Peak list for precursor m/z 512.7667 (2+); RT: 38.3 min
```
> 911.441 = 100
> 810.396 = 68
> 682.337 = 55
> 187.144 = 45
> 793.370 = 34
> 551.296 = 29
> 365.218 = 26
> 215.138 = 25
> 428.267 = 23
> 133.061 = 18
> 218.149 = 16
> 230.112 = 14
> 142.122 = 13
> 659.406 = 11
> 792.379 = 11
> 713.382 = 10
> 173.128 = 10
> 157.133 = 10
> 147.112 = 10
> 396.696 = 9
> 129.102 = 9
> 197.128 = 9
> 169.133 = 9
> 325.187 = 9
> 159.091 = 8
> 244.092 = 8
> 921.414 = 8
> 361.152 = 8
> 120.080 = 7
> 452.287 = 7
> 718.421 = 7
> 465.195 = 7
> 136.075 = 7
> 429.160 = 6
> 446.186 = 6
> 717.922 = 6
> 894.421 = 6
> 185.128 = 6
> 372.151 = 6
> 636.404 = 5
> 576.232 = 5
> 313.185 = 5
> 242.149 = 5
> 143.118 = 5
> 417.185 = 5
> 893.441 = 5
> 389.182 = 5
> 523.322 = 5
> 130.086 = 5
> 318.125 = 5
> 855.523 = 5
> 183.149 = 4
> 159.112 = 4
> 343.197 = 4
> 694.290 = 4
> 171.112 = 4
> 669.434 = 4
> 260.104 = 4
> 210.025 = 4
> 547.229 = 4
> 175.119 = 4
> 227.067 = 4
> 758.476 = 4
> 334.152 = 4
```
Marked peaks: 147.112 y(1) | 218.149 y(2) | 365.218 y(3) | 551.296 y(4) | 682.337 y(5) | 810.396 y(6) | 911.441 y(7) | 215.138 b(2) | 343.197 b(3) | 129.102 y(1)-H2O | 130.086 y(1)-NH3 | 793.370 y(6)-NH3 | 894.421 y(7)-NH3 | 197.128 b(2)-H2O | 325.187 b(3)-H2O | 187.144 a(2) | 230.112 int TQ | 260.104 int QM | 318.125 int MW | 334.152 int WF | 361.152 int TQM | 446.186 int QMW | 465.195 int MWF | 547.229 int TQMW | 120.080 imm(F) | 159.091 imm(W)
Assignment: ITQMWFAK
Conf.: 99%
Runners-up: none close
Mods: none
Chemical formula: C49H73N11O11S
Calculated mass: 1023.5212 Da
Cleavages seen: 7 of 7
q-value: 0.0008
Measured neutral mass: 1023.519 Da
Order taken from the database: none
Likely interfering peptide: ALQPLLQEN, 2+, precursor 513.29. Ions: 133.061 y(1) | 185.128 b(2) | 313.185 b(3) | 523.322 b(5) | 636.404 b(6) | 713.382 y(6)

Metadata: Cleavage enzyme: trypsin. Instrument = LTQ Orbitrap Elite; fragmentation = HCD.